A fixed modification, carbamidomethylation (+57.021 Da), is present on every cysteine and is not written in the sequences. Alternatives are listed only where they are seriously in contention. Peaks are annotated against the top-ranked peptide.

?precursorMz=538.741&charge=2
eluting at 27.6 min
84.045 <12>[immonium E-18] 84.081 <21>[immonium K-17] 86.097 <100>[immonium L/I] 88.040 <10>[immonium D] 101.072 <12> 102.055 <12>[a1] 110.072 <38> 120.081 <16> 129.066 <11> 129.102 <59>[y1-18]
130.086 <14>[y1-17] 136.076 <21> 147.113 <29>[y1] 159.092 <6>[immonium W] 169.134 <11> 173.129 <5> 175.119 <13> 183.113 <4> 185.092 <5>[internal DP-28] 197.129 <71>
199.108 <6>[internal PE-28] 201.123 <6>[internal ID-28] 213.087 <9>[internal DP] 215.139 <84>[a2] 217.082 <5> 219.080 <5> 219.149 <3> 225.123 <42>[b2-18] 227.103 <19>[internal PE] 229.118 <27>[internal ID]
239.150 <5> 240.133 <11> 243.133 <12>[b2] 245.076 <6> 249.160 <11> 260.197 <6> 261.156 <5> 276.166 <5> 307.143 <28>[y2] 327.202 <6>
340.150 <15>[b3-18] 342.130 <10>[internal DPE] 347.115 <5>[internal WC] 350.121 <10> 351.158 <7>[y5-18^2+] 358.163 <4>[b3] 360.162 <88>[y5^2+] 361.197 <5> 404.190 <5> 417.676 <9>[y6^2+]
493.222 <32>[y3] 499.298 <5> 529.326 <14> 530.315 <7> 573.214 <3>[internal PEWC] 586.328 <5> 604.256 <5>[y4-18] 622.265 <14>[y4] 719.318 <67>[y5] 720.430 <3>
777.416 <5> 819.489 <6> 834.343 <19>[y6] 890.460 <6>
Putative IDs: {"EIDPEWCK": 0.99}
Molecular formula: C47H69N11O16S; Calculated monoisotopic mass: 1075.4644 Da; Matched intensity: 70%; Observed mass: 1075.467 Da

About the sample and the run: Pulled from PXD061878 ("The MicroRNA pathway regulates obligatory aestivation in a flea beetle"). The analysed material came from Psylliodes chrysocephalus. Sample conditions: material: whole body, adult females (pool of 4). Proteolysis was carried out with trypsin. Note that the data were acquired on Q Exactive with HCD fragmentation.